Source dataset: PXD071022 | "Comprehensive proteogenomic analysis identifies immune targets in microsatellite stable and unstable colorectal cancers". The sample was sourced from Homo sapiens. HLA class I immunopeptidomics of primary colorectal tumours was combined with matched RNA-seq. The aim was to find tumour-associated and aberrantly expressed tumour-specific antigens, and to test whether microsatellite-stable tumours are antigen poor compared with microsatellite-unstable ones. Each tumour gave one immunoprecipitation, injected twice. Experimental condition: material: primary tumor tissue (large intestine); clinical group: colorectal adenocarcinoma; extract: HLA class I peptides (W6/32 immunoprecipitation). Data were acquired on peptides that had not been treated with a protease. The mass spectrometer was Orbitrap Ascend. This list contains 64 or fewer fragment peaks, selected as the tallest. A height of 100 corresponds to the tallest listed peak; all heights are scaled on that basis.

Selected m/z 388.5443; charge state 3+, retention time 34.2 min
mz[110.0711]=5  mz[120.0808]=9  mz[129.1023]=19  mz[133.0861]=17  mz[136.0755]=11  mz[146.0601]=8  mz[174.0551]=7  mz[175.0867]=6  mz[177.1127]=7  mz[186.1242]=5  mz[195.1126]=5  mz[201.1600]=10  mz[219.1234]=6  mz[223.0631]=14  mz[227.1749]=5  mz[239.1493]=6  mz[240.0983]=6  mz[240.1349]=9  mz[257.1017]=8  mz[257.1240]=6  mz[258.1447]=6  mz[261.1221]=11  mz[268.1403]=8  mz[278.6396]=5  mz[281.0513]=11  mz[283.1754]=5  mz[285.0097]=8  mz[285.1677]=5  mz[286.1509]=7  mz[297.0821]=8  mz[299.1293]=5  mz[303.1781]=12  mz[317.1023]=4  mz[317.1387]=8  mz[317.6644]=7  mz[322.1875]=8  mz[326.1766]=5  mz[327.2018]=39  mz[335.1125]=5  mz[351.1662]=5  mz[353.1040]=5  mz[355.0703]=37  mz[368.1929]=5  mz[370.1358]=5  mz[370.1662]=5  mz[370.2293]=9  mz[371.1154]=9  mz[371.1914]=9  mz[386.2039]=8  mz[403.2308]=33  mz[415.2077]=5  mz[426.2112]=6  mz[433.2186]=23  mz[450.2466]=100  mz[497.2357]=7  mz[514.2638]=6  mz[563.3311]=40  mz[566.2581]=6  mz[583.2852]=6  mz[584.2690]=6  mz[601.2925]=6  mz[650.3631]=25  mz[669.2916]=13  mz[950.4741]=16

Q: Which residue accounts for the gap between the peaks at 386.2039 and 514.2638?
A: Peak-to-peak difference 128.0599; matches glutamine (Q), residue mass 128.0586.

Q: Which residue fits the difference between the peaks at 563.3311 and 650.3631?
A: The gap amounts to 87.0320; the matching residue is serine (S) at residue mass 87.0320.

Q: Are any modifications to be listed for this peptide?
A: None.

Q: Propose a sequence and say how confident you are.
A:
- KEQQSLQRF (confidence 99%)

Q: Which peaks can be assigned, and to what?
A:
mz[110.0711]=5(?)  mz[120.0808]=9(immonium F)  mz[129.1023]=19(?)  mz[133.0861]=17(?)  mz[136.0755]=11(?)  mz[146.0601]=8(?)  mz[174.0551]=7(?)  mz[175.0867]=6(?)  mz[177.1127]=7(?)  mz[186.1242]=5(?)  mz[195.1126]=5(?)  mz[201.1600]=10(?)  mz[219.1234]=6(?)  mz[223.0631]=14(?)  mz[227.1749]=5(?)  mz[239.1493]=6(?)  mz[240.0983]=6(?)  mz[240.1349]=9(b2-H2O)  mz[257.1017]=8(?)  mz[257.1240]=6(?)  mz[258.1447]=6(b2)  mz[261.1221]=11(?)  mz[268.1403]=8(?)  mz[278.6396]=5(?)  mz[281.0513]=11(?)  mz[283.1754]=5(?)  mz[285.0097]=8(?)  mz[285.1677]=5(?)  mz[286.1509]=7(?)  mz[297.0821]=8(?)  mz[299.1293]=5(?)  mz[303.1781]=12(?)  mz[317.1023]=4(?)  mz[317.1387]=8(?)  mz[317.6644]=7(?)  mz[322.1875]=8(y2)  mz[326.1766]=5(?)  mz[327.2018]=39(?)  mz[335.1125]=5(?)  mz[351.1662]=5(?)  mz[353.1040]=5(?)  mz[355.0703]=37(?)  mz[368.1929]=5(b3-H2O)  mz[370.1358]=5(?)  mz[370.1662]=5(?)  mz[370.2293]=9(?)  mz[371.1154]=9(?)  mz[371.1914]=9(?)  mz[386.2039]=8(b3)  mz[403.2308]=33(?)  mz[415.2077]=5(?)  mz[426.2112]=6(?)  mz[433.2186]=23(y3-NH3)  mz[450.2466]=100(y3)  mz[497.2357]=7(b4-NH3)  mz[514.2638]=6(b4)  mz[563.3311]=40(y4)  mz[566.2581]=6(?)  mz[583.2852]=6(b5-H2O)  mz[584.2690]=6(b5-NH3)  mz[601.2925]=6(b5)  mz[650.3631]=25(y5)  mz[669.2916]=13(?)  mz[950.4741]=16(?)